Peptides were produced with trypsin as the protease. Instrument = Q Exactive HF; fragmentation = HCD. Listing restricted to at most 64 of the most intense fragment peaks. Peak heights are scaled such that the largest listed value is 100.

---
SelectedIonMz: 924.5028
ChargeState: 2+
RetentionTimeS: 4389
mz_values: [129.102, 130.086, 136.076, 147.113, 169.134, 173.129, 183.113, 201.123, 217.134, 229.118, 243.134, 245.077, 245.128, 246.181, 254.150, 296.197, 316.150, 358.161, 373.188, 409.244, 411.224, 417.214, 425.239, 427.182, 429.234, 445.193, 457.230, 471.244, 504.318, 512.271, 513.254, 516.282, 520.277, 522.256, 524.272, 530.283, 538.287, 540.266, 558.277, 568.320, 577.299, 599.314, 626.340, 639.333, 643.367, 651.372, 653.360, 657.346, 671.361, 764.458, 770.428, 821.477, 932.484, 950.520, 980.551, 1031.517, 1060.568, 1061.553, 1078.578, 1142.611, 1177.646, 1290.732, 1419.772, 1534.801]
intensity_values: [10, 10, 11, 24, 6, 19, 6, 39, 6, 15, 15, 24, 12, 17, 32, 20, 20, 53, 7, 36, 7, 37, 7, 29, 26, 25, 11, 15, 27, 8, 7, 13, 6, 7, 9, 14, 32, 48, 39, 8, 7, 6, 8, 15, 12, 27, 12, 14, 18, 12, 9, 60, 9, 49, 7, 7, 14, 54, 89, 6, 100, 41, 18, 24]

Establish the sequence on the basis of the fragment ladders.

A precursor at m/z 924.5028 with charge 2+ means a neutral mass of 1846.991 Da.

Beginning at water plus a proton (19.018), read the y ions from the C-terminus:
y1 147.113: +128.095 = K
y2 246.181: +99.068 = V
y3 409.244: +163.063 = Y
y4 538.287: +129.043 = E
y5 651.372: +113.085 = L/I
y6 764.458: +113.086 = L/I
y7 821.477: +57.019 = G
y8 950.520: +129.043 = E
y9 1078.578: +128.058 = Q
y10 1177.646: +99.068 = V
y11 1290.732: +113.086 = L/I
y12 1419.772: +129.040 = E
y13 1534.801: +115.029 = D
Last y -> MH+ (whole peptide): 313.20 = residues not identified by this step

b ions in order from the N-terminus, measured from a proton (1.007):
b2 201.123: +200.116 = a gap, perhaps L/I + S, or T + V
b4 429.234: +228.111 = a gap, perhaps D + L/I, or E + V, or M + P
b5 558.277: +129.043 = E
b6 671.361: +113.084 = L/I
b7 770.428: +99.067 = V

Joining the ladders at b 201.123 and y 1534.801: 113.08 = L/I

Together the steps give <200.116>LDELVQEGLLEYVK, with each open stretch written as its mass. I and L are not distinguished.

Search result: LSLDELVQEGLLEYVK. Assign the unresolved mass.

200.116: LS, 200.116 by calculation
Its calculated mass is 1846.993 Da, and the precursor gives 1846.991.

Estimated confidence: 0.99
Marked peaks: y1-H2O at 129.102, y1-NH3 at 130.086, imm(Y) at 136.076, y1 at 147.113, a2 at 173.129, b2-H2O at 183.113, b2 at 201.123, internal LD at 229.118, internal EL at 243.134, internal DE at 245.077, y2 at 246.181, b3-H2O at 296.197, internal SLD at 316.150, internal LDE at 358.161, y3 at 409.244, b4-H2O at 411.224, b4 at 429.234, internal SLDE at 445.193, internal DELV at 457.230, internal LDEL at 471.244, y4-H2O at 520.277, a5 at 530.283, y4 at 538.287, b5-H2O at 540.266, b5 at 558.277, a6 at 643.367, y5 at 651.372, b6 at 671.361, y6 at 764.458, b7 at 770.428, y7 at 821.477, y8 at 950.520, y9-H2O at 1060.568, y9-NH3 at 1061.553, y9 at 1078.578, y10 at 1177.646, y11 at 1290.732, y12 at 1419.772, y13 at 1534.801